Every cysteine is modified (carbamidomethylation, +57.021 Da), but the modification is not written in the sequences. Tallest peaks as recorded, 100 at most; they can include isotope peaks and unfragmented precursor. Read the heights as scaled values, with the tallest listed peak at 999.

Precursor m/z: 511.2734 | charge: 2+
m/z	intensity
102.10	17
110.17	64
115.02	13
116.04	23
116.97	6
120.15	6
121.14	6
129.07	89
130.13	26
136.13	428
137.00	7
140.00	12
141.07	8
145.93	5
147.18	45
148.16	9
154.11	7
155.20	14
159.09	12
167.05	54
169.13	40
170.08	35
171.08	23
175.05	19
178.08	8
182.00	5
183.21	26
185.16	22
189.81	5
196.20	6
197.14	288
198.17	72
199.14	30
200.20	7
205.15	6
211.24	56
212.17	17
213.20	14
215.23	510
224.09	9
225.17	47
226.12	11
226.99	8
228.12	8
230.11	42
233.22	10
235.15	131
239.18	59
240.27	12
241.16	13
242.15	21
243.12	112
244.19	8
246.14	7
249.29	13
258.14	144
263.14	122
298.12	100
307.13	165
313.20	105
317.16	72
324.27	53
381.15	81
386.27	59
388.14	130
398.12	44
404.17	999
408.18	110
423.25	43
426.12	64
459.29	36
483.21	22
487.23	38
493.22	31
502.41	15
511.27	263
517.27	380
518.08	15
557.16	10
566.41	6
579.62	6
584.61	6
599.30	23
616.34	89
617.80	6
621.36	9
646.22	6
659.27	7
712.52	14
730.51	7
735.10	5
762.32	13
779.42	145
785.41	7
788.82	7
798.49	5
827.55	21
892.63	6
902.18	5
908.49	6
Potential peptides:
1. EIYVIPCK - 0.99
Modified residues: only the fixed ones; Calculated monoisotopic mass: 1020.5314 Da; Precursor mass error: +0.8 ppm; Share of listed intensity explained: 54%; Bond coverage: 6 of 7; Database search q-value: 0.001
What each peak is: y1-H2O at 129.07, immonium Y at 136.13, y1 at 147.18, a2 at 215.23, b2-H2O at 225.17, b2 at 243.12, y2 at 307.13, y3-H2O at 386.27, b3-H2O at 388.14, y3 at 404.17, b4-H2O at 487.23, y4 at 517.27, y4 isotope at 518.08, y5-NH3 at 599.30, y5 at 616.34, y6 at 779.42

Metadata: Spectral libraries for DIA and PRM assays of viral proteins were also generated. Proteolysis was carried out with trypsin. The mass spectrometer used for acquisition was Orbitrap Fusion Lumos. MS2 resolution: low (0.5 m/z tolerance).